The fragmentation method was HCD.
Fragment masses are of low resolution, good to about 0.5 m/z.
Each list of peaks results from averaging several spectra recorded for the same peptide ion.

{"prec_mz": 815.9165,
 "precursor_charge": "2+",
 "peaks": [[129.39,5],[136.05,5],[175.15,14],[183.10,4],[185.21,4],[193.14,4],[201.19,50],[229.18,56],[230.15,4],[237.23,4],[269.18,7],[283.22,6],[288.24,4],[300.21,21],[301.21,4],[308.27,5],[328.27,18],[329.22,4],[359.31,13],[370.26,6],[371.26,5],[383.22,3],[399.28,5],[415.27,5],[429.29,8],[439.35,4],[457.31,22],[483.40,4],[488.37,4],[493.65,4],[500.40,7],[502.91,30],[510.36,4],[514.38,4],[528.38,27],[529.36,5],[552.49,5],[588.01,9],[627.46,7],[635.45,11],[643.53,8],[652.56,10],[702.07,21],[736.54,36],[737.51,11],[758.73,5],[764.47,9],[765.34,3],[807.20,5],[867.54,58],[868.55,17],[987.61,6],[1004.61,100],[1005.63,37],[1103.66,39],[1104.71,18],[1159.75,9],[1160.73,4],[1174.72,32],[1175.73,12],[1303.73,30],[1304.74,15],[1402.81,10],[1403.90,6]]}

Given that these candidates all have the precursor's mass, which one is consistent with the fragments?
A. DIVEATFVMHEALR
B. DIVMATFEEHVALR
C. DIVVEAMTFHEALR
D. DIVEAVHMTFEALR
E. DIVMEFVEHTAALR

Final answer: D, DIVEAVHMTFEALR. b and y ions matched to peaks: 17 for A, 11 for B, 14 for C, 24 for D and 12 for E.

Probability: 99%
Peaks accounted for:
175.15 y1
201.19 a2
229.18 b2
288.24 y2
300.21 a3
328.27 b3
359.31 y3
429.29 a4
439.35 b4-H2O
457.31 b4
488.37 y4
500.40 a5
502.91 y8++
510.36 b5-H2O
528.38 b5
529.36 b5 13C
552.49 y9++
588.01 y10++
627.46 b6
635.45 y5
643.53 y11-H2O++
652.56 y11++
702.07 y12++
736.54 y6
737.51 y6 13C
758.73 y13++
764.47 b7
765.34 b7 13C
807.20 prec-H2O++
867.54 y7
868.55 y7 13C
987.61 y8-NH3
1004.61 y8
1005.63 y8 13C
1103.66 y9
1104.71 y9 13C
1174.72 y10
1175.73 y10 13C
1303.73 y11
1304.74 y11 13C
1402.81 y12
1403.90 y12 13C